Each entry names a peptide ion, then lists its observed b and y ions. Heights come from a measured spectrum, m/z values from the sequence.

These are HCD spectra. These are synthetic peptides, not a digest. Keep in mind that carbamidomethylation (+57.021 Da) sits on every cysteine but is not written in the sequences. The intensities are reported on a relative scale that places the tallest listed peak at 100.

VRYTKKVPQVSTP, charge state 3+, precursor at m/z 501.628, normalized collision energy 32
(116.071 100) [y1]
(217.118 14) [y2]
(256.177 2) [b2]
(388.742 6) [b6++]
(438.277 16) [b7++]
(486.803 1) [b8++]
(520.288 3) [b4]
(542.822 2) [y10++]
(550.832 15) [b9++]
(600.367 20) [b10++]
(643.883 17) [b11++]
(648.383 7) [b5]
(694.406 36) [b12++]
(776.478 3) [b6]
(875.546 6) [b7]

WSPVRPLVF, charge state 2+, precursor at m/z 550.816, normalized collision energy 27
(166.086 29) [y1]
(265.155 6) [y2]
(274.119 25) [b2]
(414.261 71) [y7++]
(457.777 1) [y8++]
(468.277 3) [b8++]
(475.292 3) [y4]
(626.341 2) [b5]
(631.393 5) [y5]
(730.461 5) [y6]
(827.514 100) [y7]
(836.478 2) [b7]
(914.546 16) [y8]
(935.546 7) [b8]

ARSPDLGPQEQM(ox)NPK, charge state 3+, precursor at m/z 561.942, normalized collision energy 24
(228.146 2) [b2]
(244.166 8) [y2]
(317.155 2) [y5++]
(320.674 2) [b6++]
(349.185 9) [b7++]
(358.208 5) [y3]
(381.676 2) [y6++]
(397.711 7) [b8++]
(461.741 14) [b9++]
(494.232 96) [y8++]
(505.244 10) [y4]
(522.743 27) [y9++]
(526.262 12) [b10++]
(527.257 19) [b5]
(579.285 3) [y10++]
(590.291 3) [b11++]
(633.302 20) [y5]
(640.341 36) [b6]
(663.809 4) [b12++]
(697.363 100) [b7]
(720.830 5) [b13++]
(762.345 34) [y6]
(890.404 11) [y7]
(922.474 5) [b9]
(987.456 8) [y8]
(1044.478 2) [y9]
(1051.517 1) [b10]

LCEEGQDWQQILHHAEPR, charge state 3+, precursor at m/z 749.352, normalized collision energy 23
(272.172 20) [y2]
(274.122 46) [b2]
(373.688 3) [y6++]
(403.165 12) [b3]
(430.230 3) [y7++]
(532.207 11) [b4]
(550.802 3) [y9++]
(609.310 4) [y5]
(614.831 4) [y10++]
(707.871 13) [y11++]
(717.287 3) [b6]
(746.369 4) [y6]
(765.384 15) [y12++]
(829.413 7) [y13++]
(832.314 4) [b7]
(857.924 48) [y14++]
(859.453 3) [y7]
(922.445 37) [y15++]
(986.967 100) [y16++]
(1066.982 9) [y17++]

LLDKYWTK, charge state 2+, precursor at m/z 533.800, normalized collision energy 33
(147.113 34) [y1]
(227.175 16) [b2]
(248.160 18) [y2]
(342.202 6) [b3]
(363.203 6) [y5++]
(420.716 14) [y6++]
(434.240 21) [y3]
(460.747 4) [b7++]
(470.297 3) [b4]
(477.258 35) [y7++]
(597.303 24) [y4]
(633.361 9) [b5]
(725.398 28) [y5]
(819.440 12) [b6]
(840.425 100) [y6]
(920.488 9) [b7]
(953.509 32) [y7]

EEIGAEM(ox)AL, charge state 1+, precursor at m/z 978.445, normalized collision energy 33
(203.139 58) [y2]
(259.092 86) [b2]
(350.174 100) [y3]
(372.177 23) [b3]
(429.198 23) [b4]
(479.217 26) [y4]
(500.235 37) [b5]
(607.276 21) [y6]
(629.278 40) [b6]
(720.360 23) [y7]

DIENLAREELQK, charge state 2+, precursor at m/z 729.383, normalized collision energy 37
(147.113 46) [y1]
(229.118 64) [b2]
(275.171 14) [y2]
(358.161 18) [b3]
(388.255 11) [y3]
(471.238 2) [b8++]
(472.204 18) [b4]
(517.298 5) [y4]
(550.807 8) [y9++]
(585.288 9) [b5]
(615.328 10) [y10++]
(646.341 5) [y5]
(656.325 3) [b6]
(671.870 5) [y11++]
(802.442 9) [y6]
(812.426 11) [b7]
(873.479 34) [y7]
(941.469 16) [b8]
(986.563 17) [y8]
(1070.511 100) [b9]
(1100.606 34) [y9]
(1183.595 43) [b10]
(1229.648 35) [y10]
(1311.654 24) [b11]

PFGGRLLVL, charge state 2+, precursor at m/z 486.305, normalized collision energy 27
(132.102 18) [y1]
(231.170 8) [y2]
(245.128 23) [b2]
(302.150 2) [b3]
(314.682 2) [b6++]
(371.224 27) [b7++]
(420.758 42) [b8++]
(437.779 1) [y8++]
(628.357 2) [b6]
(670.461 4) [y6]
(727.482 100) [y7]
(741.441 23) [b7]
(840.509 21) [b8]
(874.551 74) [y8]

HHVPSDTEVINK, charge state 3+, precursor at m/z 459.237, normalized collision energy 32
(147.113 17) [y1]
(236.127 7) [b4++]
(261.156 72) [y2]
(275.125 80) [b2]
(279.643 6) [b5++]
(337.156 22) [b6++]
(374.194 100) [b3]
(374.240 39) [y3]
(387.680 7) [b7++]
(452.201 4) [b8++]
(473.308 43) [y4]
(501.759 5) [y9++]
(558.278 4) [b5]
(602.351 22) [y5]
(673.305 13) [b6]
(703.398 16) [y6]
(774.353 4) [b7]
(818.425 7) [y7]
(903.396 9) [b8]
(905.457 10) [y8]

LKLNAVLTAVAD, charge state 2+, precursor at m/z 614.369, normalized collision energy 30
(134.045 28) [y1]
(205.082 97) [y2]
(242.186 8) [b2]
(304.150 11) [y3]
(375.187 3) [y4]
(427.279 11) [b8++]
(462.797 11) [b9++]
(476.235 5) [y5]
(512.332 6) [b10++]
(540.350 7) [b5]
(589.319 5) [y6]
(639.419 24) [b6]
(752.503 17) [b7]
(853.551 21) [b8]
(924.588 100) [b9]

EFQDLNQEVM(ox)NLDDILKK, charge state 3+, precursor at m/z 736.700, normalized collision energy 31
(147.113 35) [y1]
(275.208 29) [y2]
(277.118 22) [b2]
(308.705 4) [y5++]
(388.292 31) [y3]
(405.177 4) [b3]
(479.782 5) [y8++]
(501.376 27) [y4]
(553.300 25) [y9++]
(602.834 22) [y10++]
(616.403 36) [y5]
(667.355 20) [y11++]
(731.430 62) [y6]
(788.406 98) [y13++]
(844.514 16) [y7]
(844.948 60) [y14++]
(902.461 100) [y15++]
(966.491 44) [y16++]
(1105.592 53) [y9]
(1204.661 29) [y10]
(1333.703 15) [y11]

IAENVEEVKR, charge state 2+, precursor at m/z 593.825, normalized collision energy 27
(175.119 17) [y1]
(185.128 56) [b2]
(303.214 9) [y2]
(314.171 16) [b3]
(380.222 2) [y6++]
(402.282 10) [y3]
(428.214 12) [b4]
(437.243 19) [y7++]
(501.764 81) [y8++]
(527.282 12) [b5]
(531.325 17) [y4]
(537.283 100) [y9++]
(656.325 2) [b6]
(660.367 74) [y5]
(759.436 30) [y6]
(785.368 2) [b7]
(873.479 48) [y7]
(884.436 3) [b8]
(1002.521 58) [y8]
(1012.531 1) [b9]
(1073.559 28) [y9]

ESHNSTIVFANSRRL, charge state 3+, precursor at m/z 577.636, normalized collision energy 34
(132.102 7) [y1]
(288.203 2) [y2]
(354.141 7) [b3]
(358.712 2) [y6++]
(432.246 3) [y7++]
(468.184 2) [b4]
(481.780 7) [y8++]
(538.322 5) [y9++]
(588.846 16) [y10++]
(632.362 57) [y11++]
(656.263 2) [b6]
(689.383 100) [y12++]
(716.416 2) [y6]
(757.913 12) [y13++]
(769.348 2) [b7]
(801.429 3) [y14++]
(863.485 2) [y7]
(868.416 1) [b8]
(962.553 1) [y8]